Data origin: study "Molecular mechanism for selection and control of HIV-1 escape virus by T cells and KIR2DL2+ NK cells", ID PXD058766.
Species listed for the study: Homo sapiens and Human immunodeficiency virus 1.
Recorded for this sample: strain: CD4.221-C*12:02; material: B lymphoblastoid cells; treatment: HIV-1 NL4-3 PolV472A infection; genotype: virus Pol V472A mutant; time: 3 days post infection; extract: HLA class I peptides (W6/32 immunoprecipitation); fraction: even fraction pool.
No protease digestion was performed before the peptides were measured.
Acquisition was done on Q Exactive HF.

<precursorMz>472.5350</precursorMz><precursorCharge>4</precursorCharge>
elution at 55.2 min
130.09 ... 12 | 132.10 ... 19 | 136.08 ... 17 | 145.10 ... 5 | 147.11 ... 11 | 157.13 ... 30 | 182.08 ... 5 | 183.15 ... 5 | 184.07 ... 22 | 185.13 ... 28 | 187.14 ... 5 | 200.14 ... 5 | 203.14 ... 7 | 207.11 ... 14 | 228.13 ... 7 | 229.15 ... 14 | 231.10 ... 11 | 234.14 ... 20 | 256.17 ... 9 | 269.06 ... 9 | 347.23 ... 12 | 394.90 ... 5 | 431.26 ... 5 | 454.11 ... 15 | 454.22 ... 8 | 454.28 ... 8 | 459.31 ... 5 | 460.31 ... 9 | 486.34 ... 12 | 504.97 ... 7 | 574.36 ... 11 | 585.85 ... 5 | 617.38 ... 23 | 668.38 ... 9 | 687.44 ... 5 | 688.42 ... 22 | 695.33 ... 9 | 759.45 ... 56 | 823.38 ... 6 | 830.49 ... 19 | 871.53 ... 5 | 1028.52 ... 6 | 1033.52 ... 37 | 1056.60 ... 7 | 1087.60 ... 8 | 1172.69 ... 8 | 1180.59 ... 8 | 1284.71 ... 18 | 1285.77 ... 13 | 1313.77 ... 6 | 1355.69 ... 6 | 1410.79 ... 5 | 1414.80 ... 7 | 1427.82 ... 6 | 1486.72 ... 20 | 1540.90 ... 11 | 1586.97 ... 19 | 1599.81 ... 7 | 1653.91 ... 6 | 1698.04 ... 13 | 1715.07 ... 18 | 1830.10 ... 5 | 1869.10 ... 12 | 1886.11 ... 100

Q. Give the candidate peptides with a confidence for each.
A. GDKLNFRQKLLNLISK, almost certain

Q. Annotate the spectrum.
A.
* 147.11 = y1+
* 234.14 = y2+
* 347.23 = y3+
* 460.31 = y4+
* 574.36 = y5+
* 687.44 = y6+
* 1586.97 = y13+
* 1715.07 = y14+
* 1830.10 = y15+
* 1087.60 = b9+
* 1313.77 = b11+
* 1427.82 = b12+
* 1540.90 = b13+
* 130.09 = y1-NH3+
* 1698.04 = y14-NH3+
* 1410.79 = b12-NH3+
* 1285.77 = a11+